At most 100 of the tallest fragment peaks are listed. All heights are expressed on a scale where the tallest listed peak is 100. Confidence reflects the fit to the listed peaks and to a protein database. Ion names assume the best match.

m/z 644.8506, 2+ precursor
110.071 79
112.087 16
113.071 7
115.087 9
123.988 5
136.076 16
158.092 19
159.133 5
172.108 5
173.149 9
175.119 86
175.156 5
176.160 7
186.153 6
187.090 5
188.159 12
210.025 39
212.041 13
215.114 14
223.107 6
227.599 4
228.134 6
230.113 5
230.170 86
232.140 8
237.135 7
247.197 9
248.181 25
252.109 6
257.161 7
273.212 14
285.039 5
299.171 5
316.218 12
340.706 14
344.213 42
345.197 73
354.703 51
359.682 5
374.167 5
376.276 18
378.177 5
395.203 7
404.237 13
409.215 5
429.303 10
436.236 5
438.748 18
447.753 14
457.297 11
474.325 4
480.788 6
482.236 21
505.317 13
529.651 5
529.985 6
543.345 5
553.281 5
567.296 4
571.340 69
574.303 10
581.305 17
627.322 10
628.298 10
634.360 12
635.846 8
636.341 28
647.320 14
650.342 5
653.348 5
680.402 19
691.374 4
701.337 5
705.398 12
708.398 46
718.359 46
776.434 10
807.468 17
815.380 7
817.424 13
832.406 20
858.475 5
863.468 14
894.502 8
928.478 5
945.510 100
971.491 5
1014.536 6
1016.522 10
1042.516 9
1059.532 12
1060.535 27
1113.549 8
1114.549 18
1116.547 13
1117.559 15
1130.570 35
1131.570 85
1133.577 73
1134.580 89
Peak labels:
mz,ion
175.119,y1 +R
232.140,y2 +G
395.203,y3 +Y
482.236,y4 +S
581.305,y5 +V
718.359,y6 +H
359.682,y6^2
832.406,y7 +N
344.213,b1 +(tmt)-N
457.297,b2 +L
571.340,b3 +N
708.398,b4 +H
354.703,b4^2
807.468,b5 +V
404.237,b5^2
894.502,b6 +S
447.753,b6^2
158.092,y1-NH3
215.114,y2-NH3
378.177,y3-NH3
701.337,y6-NH3
815.380,y7-NH3
691.374,b4-NH3
438.748,b6-H2O^2
316.218,a1
429.303,a2
543.345,a3
680.402,a4
635.846,p-H2O^2
636.341,p-NH3^2
110.071,Imm-H
112.087,Imm-R-NH3
136.076,Imm-Y
230.170,whole tag
Candidate: (tmt)-NLNHVSYGR
P(correct): 99%
Calculated monoisotopic mass: 1287.6887 Da; Precursor error: -1.6 ppm; Protein: Glutamate dehydrogenase 1, mitochondrial (Glud1, P26443); Residues: 445-453; Protein's organism: Mus musculus; Order not shown by the fragments: none

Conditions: The sample was sourced from Mus musculus. Recorded for this sample: strain: C57BL/6N; sex: male and female mixed in TMT set. The proteins were cleaved with trypsin. Peptides were fragmented with HCD and the spectra were recorded on Orbitrap Exploris 240.